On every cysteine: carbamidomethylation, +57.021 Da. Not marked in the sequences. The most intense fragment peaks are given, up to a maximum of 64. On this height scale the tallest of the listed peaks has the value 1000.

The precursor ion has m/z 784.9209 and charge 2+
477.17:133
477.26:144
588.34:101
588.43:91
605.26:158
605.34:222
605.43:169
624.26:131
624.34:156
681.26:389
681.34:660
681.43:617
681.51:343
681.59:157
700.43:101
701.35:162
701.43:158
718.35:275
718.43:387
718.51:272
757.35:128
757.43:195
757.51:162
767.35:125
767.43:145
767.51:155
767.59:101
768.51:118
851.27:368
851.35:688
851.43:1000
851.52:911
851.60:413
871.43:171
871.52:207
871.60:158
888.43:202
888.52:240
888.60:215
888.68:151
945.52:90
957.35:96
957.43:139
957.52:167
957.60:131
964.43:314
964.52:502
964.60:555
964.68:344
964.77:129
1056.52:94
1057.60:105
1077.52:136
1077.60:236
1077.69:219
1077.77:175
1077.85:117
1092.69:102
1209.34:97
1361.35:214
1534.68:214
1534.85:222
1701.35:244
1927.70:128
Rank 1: LTNYLIGLGFN(deam)NTK, tentative, 45%; else LTNYLIGLGFNN(deam)TK, tentative, 45%
Observed mass: 1567.827 Da
Fragment assignments, taking the likeliest candidate: {"y8": 851.43, "y6": 681.34, "y9": 964.60, "b6": 718.43, "b8": 888.52, "y10": 1077.60, "b5": 605.34, "b8-NH3": 871.52, "b7-H2O": 757.43, "b6-NH3": 701.35, "y5": 624.34, "y4": 477.26, "b10": 1092.69, "b6-H2O": 700.43, "b5-NH3": 588.34, "b9": 945.52}

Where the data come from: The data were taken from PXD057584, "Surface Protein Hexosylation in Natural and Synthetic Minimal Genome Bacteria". Species in the dataset: Mycoplasmoides genitalium G37 and Mycoplasma mycoides subsp. capri str. GM12. Experimental condition: strain: JCVI-Syn3A; material: membrane-enriched cell fraction; genotype: synthetic minimal genome; medium: SP4 medium with 3 mg/mL maltose; time: stationary phase; extract: trypsin/Lys-C digest, C18 cleanup. Cleavage enzyme: trypsin. Instrument of acquisition: LTQ Orbitrap Velos Pro. Fragment tolerance: 0.5 m/z.